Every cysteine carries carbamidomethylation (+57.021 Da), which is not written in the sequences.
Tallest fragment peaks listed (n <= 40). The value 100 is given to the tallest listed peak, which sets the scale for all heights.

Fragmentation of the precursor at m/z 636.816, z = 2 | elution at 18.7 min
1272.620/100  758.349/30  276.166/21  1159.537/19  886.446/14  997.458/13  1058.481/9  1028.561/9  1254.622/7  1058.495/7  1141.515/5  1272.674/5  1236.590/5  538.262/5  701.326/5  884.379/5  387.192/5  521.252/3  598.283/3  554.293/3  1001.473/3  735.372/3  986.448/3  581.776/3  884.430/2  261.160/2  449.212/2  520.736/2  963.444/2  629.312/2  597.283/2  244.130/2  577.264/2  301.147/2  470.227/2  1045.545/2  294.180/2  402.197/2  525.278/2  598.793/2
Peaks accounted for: {"y2": 276.166, "y4": 538.262, "y5": 701.326, "y6": 758.349, "y7": 886.446, "y8": 1001.473, "y9": 1058.495, "y10": 1159.537, "b4": 387.192, "b7": 735.372, "b9": 997.458, "y9-H2O(2+)": 520.736, "y10-H2O": 1141.515, "b6-H2O": 554.293, "p": 1272.620, "int. DK": 244.130, "int. TGDK": 402.197}
Putative IDs:
1. LTGDKGYFDTR, secure
Elemental formula: C56H85N15O19
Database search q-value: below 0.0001
Measured neutral mass: 1271.617 Da
Order not fixed by the main ion series: F8-D9, T10-R11

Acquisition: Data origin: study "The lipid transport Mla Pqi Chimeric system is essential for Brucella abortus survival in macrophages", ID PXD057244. Derived from Brucella abortus. Proteolysis: trypsin. The experiment used timsTOF Pro as its mass spectrometer.